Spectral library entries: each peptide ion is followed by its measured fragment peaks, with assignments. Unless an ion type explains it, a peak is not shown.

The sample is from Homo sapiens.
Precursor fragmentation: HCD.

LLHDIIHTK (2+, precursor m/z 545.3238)
110.071 34 Imm-H
129.102 13 y1-H2O
130.086 3 y1-NH3
147.112 9 y1
199.180 22 a2
223.155 1 LH-CO internal
227.174 4 b2
230.149 6 y2-H2O
239.113 5 HT internal
248.161 20 y2
251.150 10 LH internal
253.093 15 HD internal
346.222 3 b3-H2O
364.233 16 b3
366.178 8 LHD internal
367.210 10 y3-H2O
368.190 2 y3-NH3
385.218 15 y3
421.746 6 b7++
423.234 28 y7-H2O++
432.239 100 y7++
451.267 2 a4
472.268 3 b8++
479.261 19 b4
479.776 5 y8-H2O++
488.779 13 y8++
498.304 8 y4
536.319 12 precursor-H2O++
564.346 2 a5
592.347 11 b5
611.384 11 y5
705.430 12 b6
708.400 10 y6-H2O
726.413 35 y6
842.487 3 b7
845.455 7 y7-H2O
863.473 29 y7
Certainty: confident